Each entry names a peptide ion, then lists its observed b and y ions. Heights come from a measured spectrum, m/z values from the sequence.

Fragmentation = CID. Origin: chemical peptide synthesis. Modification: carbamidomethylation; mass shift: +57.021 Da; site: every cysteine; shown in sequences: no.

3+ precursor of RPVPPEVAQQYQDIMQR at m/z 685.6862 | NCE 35
Masse 254.161, Int. 3 = b2
Masse 303.178, Int. 12 = y2
Masse 353.230, Int. 11 = b3
Masse 388.227, Int. 8 = b7++
Masse 395.697, Int. 1 = y6++
Masse 423.745, Int. 12 = b8++
Masse 434.218, Int. 46 = y3
Masse 477.229, Int. 12 = y7++
Masse 487.775, Int. 25 = b9++
Masse 541.258, Int. 7 = y8++
Masse 547.335, Int. 12 = b5
Masse 551.804, Int. 70 = b10++
Masse 605.288, Int. 20 = y9++
Masse 633.336, Int. 71 = b11++
Masse 640.806, Int. 15 = y10++
Masse 662.329, Int. 32 = y5
Masse 676.378, Int. 19 = b6
Masse 697.365, Int. 30 = b12++
Masse 754.878, Int. 28 = b13++
Masse 775.446, Int. 20 = b7
Masse 790.388, Int. 39 = y6
Masse 803.388, Int. 5 = y13++
Masse 811.420, Int. 100 = b14++
Masse 846.483, Int. 21 = b8
Masse 851.914, Int. 16 = y14++
Masse 876.941, Int. 47 = b15++
Masse 901.449, Int. 6 = y15++
Masse 940.970, Int. 41 = b16++
Masse 953.451, Int. 42 = y7
Masse 974.542, Int. 13 = b9
Masse 1081.510, Int. 15 = y8
Masse 1102.600, Int. 7 = b10
Masse 1209.568, Int. 5 = y9
Masse 1265.664, Int. 1 = b11

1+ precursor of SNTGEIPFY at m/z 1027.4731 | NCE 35
Masse 329.150, Int. 3 = y2
Masse 426.202, Int. 83 = y3
Masse 489.194, Int. 8 = b5
Masse 539.286, Int. 22 = y4
Masse 602.278, Int. 100 = b6
Masse 699.331, Int. 2 = b7
Masse 826.398, Int. 15 = y7
Masse 846.399, Int. 31 = b8
Masse 940.441, Int. 2 = y8

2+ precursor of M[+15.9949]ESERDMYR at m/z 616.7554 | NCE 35
Masse 370.679, Int. 25 = y5++
Masse 469.223, Int. 100 = y3
Masse 478.716, Int. 75 = y7++
Masse 764.288, Int. 75 = b6
Masse 1058.392, Int. 12 = b8

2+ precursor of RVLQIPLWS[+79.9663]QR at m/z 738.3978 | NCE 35
Masse 256.177, Int. 1 = b2
Masse 303.178, Int. 28 = y2
Masse 369.261, Int. 2 = b3
Masse 470.176, Int. 12 = y3
Masse 490.242, Int. 1 = y7++
Masse 497.319, Int. 13 = b4
Masse 587.313, Int. 3 = b9++
Masse 610.404, Int. 100 = b5
Masse 651.342, Int. 4 = b10++
Masse 656.255, Int. 2 = y4
Masse 660.347, Int. 5 = y10++
Masse 707.456, Int. 6 = b6
Masse 769.339, Int. 7 = y5
Masse 820.540, Int. 14 = b7
Masse 866.392, Int. 78 = y6
Masse 979.476, Int. 12 = y7
Masse 1006.620, Int. 18 = b8
Masse 1107.535, Int. 2 = y8
Masse 1301.677, Int. 2 = b10

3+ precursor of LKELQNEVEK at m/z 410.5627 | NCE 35
Masse 147.113, Int. 10 = y1
Masse 186.118, Int. 1 = b3++
Masse 242.186, Int. 3 = b2
Masse 252.637, Int. 6 = y4++
Masse 276.155, Int. 12 = y2
Masse 363.711, Int. 64 = b6++
Masse 371.229, Int. 4 = b3
Masse 373.688, Int. 10 = y6++
Masse 375.224, Int. 36 = y3
Masse 428.232, Int. 25 = b7++
Masse 430.230, Int. 1 = y7++
Masse 477.766, Int. 8 = b8++
Masse 484.313, Int. 4 = b4
Masse 494.751, Int. 6 = y8++
Masse 504.266, Int. 100 = y4
Masse 542.288, Int. 14 = b9++
Masse 558.798, Int. 23 = y9++
Masse 726.414, Int. 6 = b6
Masse 855.457, Int. 3 = b7

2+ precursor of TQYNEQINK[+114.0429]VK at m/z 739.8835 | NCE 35
Masse 230.114, Int. 19 = b2
Masse 246.181, Int. 9 = y2
Masse 393.177, Int. 11 = b3
Masse 486.777, Int. 3 = y7++
Masse 488.319, Int. 24 = y3
Masse 507.220, Int. 8 = b4
Masse 543.799, Int. 2 = y8++
Masse 602.362, Int. 77 = y4
Masse 617.297, Int. 10 = b9++
Masse 625.330, Int. 100 = y9++
Masse 636.262, Int. 19 = b5
Masse 666.831, Int. 4 = b10++
Masse 689.360, Int. 5 = y10++
Masse 715.446, Int. 46 = y5
Masse 764.321, Int. 10 = b6
Masse 843.505, Int. 41 = y6
Masse 877.405, Int. 20 = b7
Masse 972.547, Int. 36 = y7
Masse 991.448, Int. 7 = b8
Masse 1086.590, Int. 54 = y8
Masse 1233.586, Int. 23 = b9
Masse 1249.654, Int. 85 = y9
Masse 1332.654, Int. 29 = b10

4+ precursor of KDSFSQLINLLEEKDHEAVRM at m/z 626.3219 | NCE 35
Masse 306.159, Int. 1 = y2
Masse 371.687, Int. 2 = y6++
Masse 372.182, Int. 2 = y9+++
Masse 403.706, Int. 3 = b7++
Masse 405.228, Int. 2 = y3
Masse 429.200, Int. 1 = y7++
Masse 452.891, Int. 3 = y11+++
Masse 460.248, Int. 2 = b8++
Masse 476.265, Int. 5 = y4
Masse 478.230, Int. 2 = b4
Masse 490.585, Int. 3 = y12+++
Masse 493.248, Int. 3 = y8++
Masse 517.269, Int. 2 = b9++
Masse 528.600, Int. 10 = y13+++
Masse 549.298, Int. 3 = b14+++
Masse 557.769, Int. 4 = y9++
Masse 565.262, Int. 4 = b5
Masse 566.294, Int. 8 = y14+++
Masse 573.811, Int. 4 = b10++
Masse 603.989, Int. 7 = y15+++
Masse 605.308, Int. 6 = y5
Masse 633.327, Int. 2 = b16+++
Masse 675.686, Int. 2 = y17+++
Masse 676.341, Int. 11 = b17+++
Masse 678.832, Int. 26 = y11++
Masse 693.320, Int. 9 = b6
Masse 694.875, Int. 4 = b12++
Masse 724.709, Int. 5 = y18+++
Masse 735.375, Int. 18 = y12++
Masse 742.366, Int. 4 = y6
Masse 753.719, Int. 7 = y19+++
Masse 785.076, Int. 10 = b20+++
Masse 792.396, Int. 100 = y13++
Masse 806.404, Int. 18 = b7
Masse 848.938, Int. 17 = y14++
Masse 857.393, Int. 4 = y7
Masse 880.957, Int. 2 = b15++
Masse 905.480, Int. 6 = y15++
Masse 919.488, Int. 5 = b8
Masse 969.509, Int. 1 = y16++
Masse 1013.025, Int. 3 = y17++
Masse 1014.008, Int. 1 = b17++
Masse 1033.531, Int. 4 = b9
Masse 1086.560, Int. 2 = y18++
Masse 1146.615, Int. 2 = b10

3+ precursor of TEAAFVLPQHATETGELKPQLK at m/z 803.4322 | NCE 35
Masse 302.135, Int. 4 = b3
Masse 373.172, Int. 3 = b4
Masse 456.779, Int. 1 = y8++
Masse 485.308, Int. 7 = y4
Masse 507.303, Int. 2 = y9++
Masse 520.240, Int. 3 = b5
Masse 547.785, Int. 2 = b10++
Masse 571.824, Int. 1 = y10++
Masse 583.304, Int. 3 = b11++
Masse 613.403, Int. 4 = y5
Masse 619.309, Int. 6 = b6
Masse 622.348, Int. 2 = y11++
Masse 633.828, Int. 2 = b12++
Masse 657.867, Int. 2 = y12++
Masse 698.349, Int. 3 = b13++
Masse 726.487, Int. 40 = y6
Masse 732.393, Int. 8 = b7
Masse 748.873, Int. 4 = b14++
Masse 777.383, Int. 3 = b15++
Masse 829.445, Int. 5 = b8
Masse 838.952, Int. 100 = y15++
Masse 841.905, Int. 2 = b16++
Masse 855.530, Int. 1 = y7
Masse 895.494, Int. 73 = y16++
Masse 898.447, Int. 4 = b17++
Masse 912.551, Int. 3 = y8
Masse 945.028, Int. 65 = y17++
Masse 957.504, Int. 2 = b9
Masse 962.494, Int. 2 = b18++
Masse 1011.021, Int. 2 = b19++
Masse 1013.599, Int. 3 = y9
Masse 1018.562, Int. 62 = y18++
Masse 1054.081, Int. 24 = y19++
Masse 1075.050, Int. 1 = b20++
Masse 1089.599, Int. 36 = y20++
Masse 1094.563, Int. 2 = b10
Masse 1131.592, Int. 5 = b21++
Masse 1142.642, Int. 1 = y10
Masse 1243.689, Int. 1 = y11

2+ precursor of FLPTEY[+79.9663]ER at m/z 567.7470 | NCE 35
Masse 261.160, Int. 5 = b2
Masse 437.671, Int. 100 = y6++
Masse 494.213, Int. 1 = y7++
Masse 547.191, Int. 2 = y3
Masse 676.234, Int. 1 = y4
Masse 777.281, Int. 3 = y5
Masse 874.334, Int. 24 = y6

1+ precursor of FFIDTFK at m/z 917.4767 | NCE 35
Masse 294.181, Int. 16 = y2
Masse 295.144, Int. 38 = b2
Masse 395.229, Int. 89 = y3
Masse 408.228, Int. 14 = b3
Masse 510.256, Int. 100 = y4
Masse 523.255, Int. 43 = b4
Masse 623.340, Int. 89 = y5
Masse 624.303, Int. 67 = b5
Masse 770.408, Int. 23 = y6
Masse 771.371, Int. 46 = b6